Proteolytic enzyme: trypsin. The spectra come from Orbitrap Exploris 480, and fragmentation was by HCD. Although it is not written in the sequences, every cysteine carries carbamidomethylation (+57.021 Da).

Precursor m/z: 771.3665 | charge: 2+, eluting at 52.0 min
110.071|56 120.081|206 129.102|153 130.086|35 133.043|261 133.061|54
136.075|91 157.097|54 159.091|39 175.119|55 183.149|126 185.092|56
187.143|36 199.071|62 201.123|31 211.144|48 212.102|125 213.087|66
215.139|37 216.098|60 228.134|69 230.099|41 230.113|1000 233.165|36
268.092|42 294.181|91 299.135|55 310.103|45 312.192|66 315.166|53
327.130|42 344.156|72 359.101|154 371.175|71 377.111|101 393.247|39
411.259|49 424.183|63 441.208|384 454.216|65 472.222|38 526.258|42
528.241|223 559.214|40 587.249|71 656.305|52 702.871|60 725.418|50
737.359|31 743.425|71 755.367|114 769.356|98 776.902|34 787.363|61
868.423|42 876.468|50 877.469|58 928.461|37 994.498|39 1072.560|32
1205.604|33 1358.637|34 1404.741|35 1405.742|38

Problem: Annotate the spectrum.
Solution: 133.061 -> y1+ +N | 230.113 -> y2+ +P | 344.156 -> y3+ +N | 441.208 -> y4+ +P | 528.241 -> y5+ +S | 656.305 -> y6+ +Q | 755.367 -> y7+ +V | 377.111 -> b3+ +DTC | 587.249 -> b5+ +PI | 787.363 -> b7+ +TV | 212.102 -> y2-H2O+ | 213.087 -> y2-NH3+ | 327.130 -> y3-NH3+ | 424.183 -> y4-NH3+ | 737.359 -> y7-H2O+ | 199.071 -> b2-H2O+ | 359.101 -> b3-H2O+ | 769.356 -> b7-H2O+ | 868.423 -> b8-H2O+ | 157.097 -> internal SP-CO | 183.149 -> internal PI-CO | 185.092 -> internal SP | 187.143 -> internal IT-CO | 201.123 -> internal TV | 211.144 -> internal PI | 215.139 -> internal IT | 216.098 -> internal QS | 228.134 -> internal VQ | 294.181 -> internal PIT-H2O | 299.135 -> internal SPN | 312.192 -> internal PIT | 315.166 -> internal VQS | 371.175 -> internal CPI | 411.259 -> internal PITV | 472.222 -> internal TCPI | 133.043 -> imm. C(cam)

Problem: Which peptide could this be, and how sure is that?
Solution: DTCPITVVQSPNPN - high, 99%

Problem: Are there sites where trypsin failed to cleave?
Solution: No site was missed.

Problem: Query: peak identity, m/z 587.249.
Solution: Peak at m/z 587.249, assigned b5+: the first 5 residues (DTCPI), charge 1+.

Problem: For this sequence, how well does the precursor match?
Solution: Theoretical m/z = 771.3669, thus error = -0.5 ppm.

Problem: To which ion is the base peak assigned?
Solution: The signal at m/z 230.113 corresponds to y2+, namely the last 2 residues (PN), charge 1+.